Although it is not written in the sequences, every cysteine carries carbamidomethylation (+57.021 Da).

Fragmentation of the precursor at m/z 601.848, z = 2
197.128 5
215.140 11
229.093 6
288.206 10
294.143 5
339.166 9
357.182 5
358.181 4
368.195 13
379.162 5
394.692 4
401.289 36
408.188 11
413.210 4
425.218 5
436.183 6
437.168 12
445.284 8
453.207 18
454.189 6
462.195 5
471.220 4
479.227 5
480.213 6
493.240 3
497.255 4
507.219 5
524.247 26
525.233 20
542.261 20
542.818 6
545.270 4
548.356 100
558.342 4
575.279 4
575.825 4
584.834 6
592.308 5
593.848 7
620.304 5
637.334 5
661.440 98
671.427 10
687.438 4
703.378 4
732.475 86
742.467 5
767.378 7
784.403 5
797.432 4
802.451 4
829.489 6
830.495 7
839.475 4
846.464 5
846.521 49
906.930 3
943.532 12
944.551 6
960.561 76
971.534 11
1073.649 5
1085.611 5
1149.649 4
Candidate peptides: {"ELNNALFLLR": 0.99}
Modifications: none
Chemical formula: C55H91N15O15
Calculated monoisotopic mass: 1201.6819 Da
Intensity explained: 74%
Observed mass: 1201.681 Da
Residues the ladder does not order: L9-R10
Fragment ions:
| m/z | ion |
|---|---|
| 288.206 | y(2) |
| 401.289 | y(3) |
| 548.356 | y(4) |
| 661.440 | y(5) |
| 732.475 | y(6) |
| 846.521 | y(7) |
| 960.561 | y(8) |
| 1073.649 | y(9) |
| 357.182 | b(3) |
| 471.220 | b(4) |
| 542.261 | b(5) |
| 829.489 | y(7)-NH3 |
| 943.532 | y(8)-NH3 |
| 339.166 | b(3)-H2O |
| 453.207 | b(4)-H2O |
| 454.189 | b(4)-NH3 |
| 524.247 | b(5)-H2O |
| 525.233 | b(5)-NH3 |
| 637.334 | b(6)-H2O |
| 784.403 | b(7)-H2O |
| 215.140 | a(2) |
| 229.093 | NN internal |
| 445.284 | ALFL internal |
| 830.495 | y(7)-NH3 M+1 |

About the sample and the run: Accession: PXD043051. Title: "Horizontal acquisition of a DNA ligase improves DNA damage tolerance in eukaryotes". The specimen is from Adineta vaga. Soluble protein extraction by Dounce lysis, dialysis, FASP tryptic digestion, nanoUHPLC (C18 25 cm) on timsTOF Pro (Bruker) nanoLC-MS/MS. Conditions of this sample: material: whole animal soluble protein extract. Proteolysis was carried out with trypsin. Instrument | timsTOF Pro.